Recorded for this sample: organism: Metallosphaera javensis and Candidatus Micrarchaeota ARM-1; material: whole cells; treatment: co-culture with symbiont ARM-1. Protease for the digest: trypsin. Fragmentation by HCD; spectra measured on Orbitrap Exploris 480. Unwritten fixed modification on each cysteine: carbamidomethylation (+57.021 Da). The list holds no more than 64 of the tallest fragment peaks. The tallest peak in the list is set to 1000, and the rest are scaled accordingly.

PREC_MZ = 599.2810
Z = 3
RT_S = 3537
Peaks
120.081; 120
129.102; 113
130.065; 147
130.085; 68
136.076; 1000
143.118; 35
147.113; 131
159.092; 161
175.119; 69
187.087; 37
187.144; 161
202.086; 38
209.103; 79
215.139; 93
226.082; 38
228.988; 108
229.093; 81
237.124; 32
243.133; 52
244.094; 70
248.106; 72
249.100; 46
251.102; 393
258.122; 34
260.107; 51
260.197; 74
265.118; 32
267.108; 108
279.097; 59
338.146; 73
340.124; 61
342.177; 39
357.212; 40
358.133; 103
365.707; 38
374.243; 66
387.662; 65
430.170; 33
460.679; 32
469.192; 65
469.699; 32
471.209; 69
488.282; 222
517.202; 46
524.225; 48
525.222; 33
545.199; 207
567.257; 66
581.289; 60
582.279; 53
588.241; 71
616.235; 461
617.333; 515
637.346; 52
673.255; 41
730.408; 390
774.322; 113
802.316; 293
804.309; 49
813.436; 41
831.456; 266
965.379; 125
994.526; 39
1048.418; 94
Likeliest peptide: DYEHAWYTLENNLK
Confidence: 0.99
Next best: nothing close
Modified residues: none; Chemical formula: C82H114N20O26; Calculated monoisotopic mass: 1794.8213 Da; Intensity explained: 75%; Backbone bonds with an ion: 10 of 13; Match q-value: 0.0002; Observed mass: 1794.821 Da; Order not shown by the fragments: D1-Y2, E3-H4, L9-E10
Peaks accounted for: {"y1": 147.113, "y2": 260.197, "y3": 374.243, "y4": 488.282, "y6": 730.408, "y6^2": 365.707, "y7": 831.456, "y8": 994.526, "b2": 279.097, "b4": 545.199, "b5": 616.235, "b6": 802.316, "b7": 965.379, "y1-H2O": 129.102, "y1-NH3": 130.085, "y3-NH3": 357.212, "b8-H2O": 1048.418, "a2": 251.102, "a4": 517.202, "a5": 588.241, "a6": 774.322, "internal-TL-CO": 187.144, "internal-HA": 209.103, "internal-TL": 215.139, "internal-EN-H2O": 226.082, "internal-NN": 229.093, "internal-YT-CO": 237.124, "internal-LE": 243.133, "internal-EN": 244.094, "internal-EH-H2O": 249.100, "internal-AW": 258.122, "internal-YT": 265.118, "internal-EH": 267.108, "internal-EHA": 338.146, "internal-ENN-H2O": 340.124, "internal-NNL": 342.177, "internal-ENN": 358.133, "internal-YEH": 430.170, "internal-EHAW": 524.225, "Y immonium": 136.076, "W immonium": 159.092}